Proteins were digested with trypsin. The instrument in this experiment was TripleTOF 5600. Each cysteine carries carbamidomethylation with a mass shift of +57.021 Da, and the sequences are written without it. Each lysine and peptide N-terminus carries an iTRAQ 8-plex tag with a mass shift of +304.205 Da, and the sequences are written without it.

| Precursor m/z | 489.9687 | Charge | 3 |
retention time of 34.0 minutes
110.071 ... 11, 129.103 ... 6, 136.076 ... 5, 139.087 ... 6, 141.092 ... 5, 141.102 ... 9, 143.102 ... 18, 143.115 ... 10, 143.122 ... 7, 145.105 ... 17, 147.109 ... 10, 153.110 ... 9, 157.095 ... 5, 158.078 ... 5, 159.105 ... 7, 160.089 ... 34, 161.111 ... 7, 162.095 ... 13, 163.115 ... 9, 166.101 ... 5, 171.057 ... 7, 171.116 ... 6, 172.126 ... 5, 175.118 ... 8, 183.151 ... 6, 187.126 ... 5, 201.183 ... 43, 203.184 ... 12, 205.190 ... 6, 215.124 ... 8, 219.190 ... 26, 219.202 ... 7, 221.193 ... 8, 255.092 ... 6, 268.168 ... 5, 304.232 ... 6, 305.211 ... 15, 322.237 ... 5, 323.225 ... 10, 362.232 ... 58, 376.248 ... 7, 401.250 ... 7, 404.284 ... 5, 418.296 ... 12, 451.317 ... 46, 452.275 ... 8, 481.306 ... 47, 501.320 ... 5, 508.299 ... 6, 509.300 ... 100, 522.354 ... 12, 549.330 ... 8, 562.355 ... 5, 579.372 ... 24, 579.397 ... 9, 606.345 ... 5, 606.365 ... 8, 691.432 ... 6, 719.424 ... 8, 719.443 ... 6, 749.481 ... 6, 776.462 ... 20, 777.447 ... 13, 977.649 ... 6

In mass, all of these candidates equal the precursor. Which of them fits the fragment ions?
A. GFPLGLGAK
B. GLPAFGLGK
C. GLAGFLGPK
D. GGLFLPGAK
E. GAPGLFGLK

A, peptide GFPLGLGAK.

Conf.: 0.90
Fragment annotation:
PLG internal: 268.168
intact tag: 305.211
b1: 362.232
y1: 451.317
a2: 481.306
b2: 509.300
y2: 522.354
y3-NH3: 562.355
y3: 579.372
b3: 606.365
b4: 719.443
y5: 749.481
b5: 776.462